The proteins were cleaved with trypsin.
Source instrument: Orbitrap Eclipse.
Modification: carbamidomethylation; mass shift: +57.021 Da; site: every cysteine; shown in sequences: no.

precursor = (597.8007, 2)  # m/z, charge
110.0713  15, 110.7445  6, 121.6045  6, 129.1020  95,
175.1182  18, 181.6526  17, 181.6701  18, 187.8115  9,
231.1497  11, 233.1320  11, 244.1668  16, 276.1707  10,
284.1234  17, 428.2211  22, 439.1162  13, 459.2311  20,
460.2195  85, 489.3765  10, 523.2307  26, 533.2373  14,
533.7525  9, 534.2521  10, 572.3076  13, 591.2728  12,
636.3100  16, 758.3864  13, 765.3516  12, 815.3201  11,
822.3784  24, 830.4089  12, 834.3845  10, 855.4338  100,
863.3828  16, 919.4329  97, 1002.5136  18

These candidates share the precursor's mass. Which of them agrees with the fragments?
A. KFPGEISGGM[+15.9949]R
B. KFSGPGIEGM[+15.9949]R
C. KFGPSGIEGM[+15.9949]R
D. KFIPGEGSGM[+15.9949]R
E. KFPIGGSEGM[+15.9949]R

KFPGEISGGM[+15.9949]R, choice A. Per candidate, the matched b and y ions number 9 for A, 5 for B, 6 for C, 6 for D and 6 for E.

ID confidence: 99%
Peak assignments: y1 at 175.1182, b2 at 276.1707, internal PGE at 284.1234, b9-H2O++ at 428.2211, y5-CH4SO at 459.2311, y9++ at 460.2195, y5 at 523.2307, y10++ at 533.7525, y10++ isotope at 534.2521, y6 at 636.3100, y7 at 765.3516, y8 at 822.3784, b9-H2O at 855.4338, y9 at 919.4329